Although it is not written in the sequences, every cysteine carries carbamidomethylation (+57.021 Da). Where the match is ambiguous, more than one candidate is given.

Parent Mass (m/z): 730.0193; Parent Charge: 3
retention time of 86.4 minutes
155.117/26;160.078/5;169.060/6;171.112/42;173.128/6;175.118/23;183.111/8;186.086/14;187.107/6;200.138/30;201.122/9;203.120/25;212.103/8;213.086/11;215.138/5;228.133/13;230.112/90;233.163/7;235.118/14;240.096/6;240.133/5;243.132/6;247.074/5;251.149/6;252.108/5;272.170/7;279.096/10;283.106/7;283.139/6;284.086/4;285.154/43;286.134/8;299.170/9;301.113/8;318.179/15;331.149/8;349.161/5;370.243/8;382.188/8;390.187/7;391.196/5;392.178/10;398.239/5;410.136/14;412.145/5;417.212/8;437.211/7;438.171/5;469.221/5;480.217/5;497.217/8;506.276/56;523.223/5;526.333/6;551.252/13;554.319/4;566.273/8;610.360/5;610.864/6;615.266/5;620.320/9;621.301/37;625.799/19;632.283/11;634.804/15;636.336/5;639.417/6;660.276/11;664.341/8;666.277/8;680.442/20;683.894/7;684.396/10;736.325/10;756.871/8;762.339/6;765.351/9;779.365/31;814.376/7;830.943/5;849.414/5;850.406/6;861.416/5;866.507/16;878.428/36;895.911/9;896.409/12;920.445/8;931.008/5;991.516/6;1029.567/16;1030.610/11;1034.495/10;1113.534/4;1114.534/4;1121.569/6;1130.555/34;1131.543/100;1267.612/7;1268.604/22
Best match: VANLYDMIHPNALDN[+0.9840]MTVR, 99%
Modifications: deamidation on N15
Elemental formula: C94H150N26O30S2
Bond coverage: 14 of 18
Protein's organism: Nitrospira moscoviensis
Measured neutral mass: 2187.036 Da
Residues whose order the peaks leave open: V1-A2, M7-I8, M16-V18
Assigned peaks:
171.11 → b2+
175.12 → y1+
283.14 → PNA internal
285.15 → b3+
299.17 → ANL internal
349.16 → HPN internal
370.24 → a4+
382.19 → MIH internal
391.20 → NLY internal
392.18 → LYD internal
398.24 → b4+
410.14 → YDM internal
497.22 → DMIH internal
506.28 → y4+
523.22 → LYDM internal
566.27 → y10++
621.30 → y5+
625.80 → b11-H2O++
634.80 → b11++
736.33 → y6+
756.87 → y13++
814.38 → y14++
849.41 → y7+
895.91 → y15++
896.41 → y15++ 13C
920.45 → b8+
1034.50 → y9+
1113.53 → y10-H2O+
1114.53 → y10-NH3+
1131.54 → y10+
1268.60 → b11+

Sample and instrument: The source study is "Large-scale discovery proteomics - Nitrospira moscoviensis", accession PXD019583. Species: Nitrospira moscoviensis. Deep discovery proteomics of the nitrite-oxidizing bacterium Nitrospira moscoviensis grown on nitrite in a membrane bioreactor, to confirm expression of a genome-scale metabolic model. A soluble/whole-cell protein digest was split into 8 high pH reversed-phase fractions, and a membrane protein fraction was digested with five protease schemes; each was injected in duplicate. The proteins underwent trypsin digestion. MS/MS acquired on Q Exactive.